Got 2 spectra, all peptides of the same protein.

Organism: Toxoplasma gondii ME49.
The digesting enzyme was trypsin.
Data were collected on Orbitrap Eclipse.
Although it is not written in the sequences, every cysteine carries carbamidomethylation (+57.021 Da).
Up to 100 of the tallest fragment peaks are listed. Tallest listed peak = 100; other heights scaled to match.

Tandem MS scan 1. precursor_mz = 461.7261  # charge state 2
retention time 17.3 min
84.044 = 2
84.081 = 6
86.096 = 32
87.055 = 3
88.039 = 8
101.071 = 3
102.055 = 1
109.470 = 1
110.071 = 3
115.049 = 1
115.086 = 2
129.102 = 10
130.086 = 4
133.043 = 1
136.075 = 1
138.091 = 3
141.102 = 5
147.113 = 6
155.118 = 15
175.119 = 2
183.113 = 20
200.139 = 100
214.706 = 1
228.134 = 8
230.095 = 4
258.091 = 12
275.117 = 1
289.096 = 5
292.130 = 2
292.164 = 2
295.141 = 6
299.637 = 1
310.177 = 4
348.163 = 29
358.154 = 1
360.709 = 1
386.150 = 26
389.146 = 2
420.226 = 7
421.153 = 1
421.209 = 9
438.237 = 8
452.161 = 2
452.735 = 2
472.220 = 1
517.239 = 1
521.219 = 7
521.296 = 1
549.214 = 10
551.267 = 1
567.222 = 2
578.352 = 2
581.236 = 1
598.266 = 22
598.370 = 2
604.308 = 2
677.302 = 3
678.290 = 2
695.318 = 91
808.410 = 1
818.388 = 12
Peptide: NLPCQYK, firm
Fragment assignments: 200.139: a2+ | 695.318: y5+ | 86.096: imm L/I | 348.163: y5++ | 386.150: internal-PCQ | 598.266: y4+ | 258.091: internal-PC | 549.214: internal-PCQY | 129.102: y1-H2O+ | 421.209: y3-NH3+ | 228.134: b2+ | 438.237: y3+ | 420.226: y3-H2O+ | 84.081: imm K-NH3 | 147.113: y1+ | 289.096: internal-CQ | 310.177: y2+ | 130.086: y1-NH3+ | 230.095: internal-PC-CO | 101.071: imm Q | 87.055: a1+ | 678.290: y5-NH3+ | 452.161: internal-CQY | 292.164: y2-H2O+ | 84.044: imm Q-NH3 | 292.130: internal-QY | 133.043: imm C(cam) | 808.410: y6+ | 581.236: y4-NH3+ | 299.637: y4++ | 136.075: imm Y

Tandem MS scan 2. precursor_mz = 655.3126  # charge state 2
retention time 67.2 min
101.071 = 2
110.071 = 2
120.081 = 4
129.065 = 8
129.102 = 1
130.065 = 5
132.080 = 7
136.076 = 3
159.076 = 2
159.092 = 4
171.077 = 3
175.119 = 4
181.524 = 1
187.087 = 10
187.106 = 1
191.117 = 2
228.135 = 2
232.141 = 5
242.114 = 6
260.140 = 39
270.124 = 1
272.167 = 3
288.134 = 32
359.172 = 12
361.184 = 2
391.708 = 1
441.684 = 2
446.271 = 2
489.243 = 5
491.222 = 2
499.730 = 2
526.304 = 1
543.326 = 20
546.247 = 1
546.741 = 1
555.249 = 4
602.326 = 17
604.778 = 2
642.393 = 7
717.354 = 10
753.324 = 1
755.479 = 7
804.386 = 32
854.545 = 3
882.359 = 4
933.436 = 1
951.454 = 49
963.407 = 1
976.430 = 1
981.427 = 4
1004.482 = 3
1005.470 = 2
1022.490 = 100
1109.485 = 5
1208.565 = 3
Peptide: TWAFSDIQEGR, firm
Fragment assignments: 1022.490: y9+ | 951.454: y8+ | 260.140: a2+ | 804.386: y7+ | 288.134: b2+ | 602.326: y5+ | 359.172: b3+ | 717.354: y6+ | 232.141: y2+ | 489.243: y4+ | 159.092: imm W | 120.081: imm F | 175.119: y1+ | 1004.482: y9-H2O+ | 1208.565: y10+ | 361.184: y3+ | 101.071: imm Q | 1005.470: y9-NH3+ | 270.124: b2-H2O+ | 933.436: y8-H2O+

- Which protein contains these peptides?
  Pre-mRNA-processing factor 19 (TGME49_320210, A0A125YIX7).

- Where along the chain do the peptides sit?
  TWAFSDIQEGR (322-332), NLPCQYK (339-345).

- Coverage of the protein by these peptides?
  They cover 18 of 515 residues (3%).